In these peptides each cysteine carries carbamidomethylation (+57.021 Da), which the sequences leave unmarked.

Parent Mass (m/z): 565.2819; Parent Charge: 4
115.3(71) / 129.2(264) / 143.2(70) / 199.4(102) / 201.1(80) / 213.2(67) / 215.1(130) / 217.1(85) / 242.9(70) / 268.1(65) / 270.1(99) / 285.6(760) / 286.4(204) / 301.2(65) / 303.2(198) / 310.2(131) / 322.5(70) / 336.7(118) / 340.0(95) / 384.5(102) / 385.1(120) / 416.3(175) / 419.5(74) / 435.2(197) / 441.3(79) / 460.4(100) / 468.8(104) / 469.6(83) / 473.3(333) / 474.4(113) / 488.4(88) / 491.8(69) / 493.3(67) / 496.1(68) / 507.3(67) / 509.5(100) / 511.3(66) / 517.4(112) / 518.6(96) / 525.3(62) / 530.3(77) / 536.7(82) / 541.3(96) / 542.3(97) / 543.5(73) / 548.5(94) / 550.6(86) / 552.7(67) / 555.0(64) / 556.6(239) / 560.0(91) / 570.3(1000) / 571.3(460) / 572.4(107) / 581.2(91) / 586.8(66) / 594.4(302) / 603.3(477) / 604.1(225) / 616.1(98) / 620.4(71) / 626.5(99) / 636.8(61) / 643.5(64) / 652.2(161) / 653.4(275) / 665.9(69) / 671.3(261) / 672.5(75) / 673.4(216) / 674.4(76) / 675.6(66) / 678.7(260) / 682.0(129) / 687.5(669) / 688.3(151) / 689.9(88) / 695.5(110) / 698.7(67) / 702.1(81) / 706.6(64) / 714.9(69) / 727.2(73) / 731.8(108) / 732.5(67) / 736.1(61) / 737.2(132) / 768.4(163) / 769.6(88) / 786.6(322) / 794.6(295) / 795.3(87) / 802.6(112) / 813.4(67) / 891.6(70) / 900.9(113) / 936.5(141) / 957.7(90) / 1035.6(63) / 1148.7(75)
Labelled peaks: 285.6 y6++, 303.2 y3, 416.3 y4, 468.8 b8++, 473.3 y5, 474.4 y5 isotope, 496.1 b4, 517.4 b9++, 570.3 y6, 571.3 y6 isotope, 594.4 b11-H2O++, 603.3 b11++, 652.2 b12++, 671.3 y7, 672.5 y7 isotope, 687.5 b13++, 737.2 b14++, 786.6 y8, 794.6 b15++, 936.5 b8, 1035.6 y11-H2O
Interpretation: DDHKPIETPDGPAVDTPGIGAR
Assignment confidence: confident, 99%
Modifications: none | Intensity explained: 44% | Bonds covered: 12 of 21 | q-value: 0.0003 | Protein's organism: Methylorubrum extorquens | Observed mass: 2257.098 Da | Order not shown by the fragments: D1-K4, P5-T8, D10-G11, G20-R22

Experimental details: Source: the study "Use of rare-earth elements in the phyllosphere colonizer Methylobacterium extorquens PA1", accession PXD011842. In terms of species, the sample is from Methylorubrum extorquens PA1. Recorded for this sample: strain: PA1; material: bacterial cells. Enzyme used for proteolysis: trypsin. Setup: Orbitrap Fusion, HCD. The fragment scans are low resolution (about ±0.5 m/z).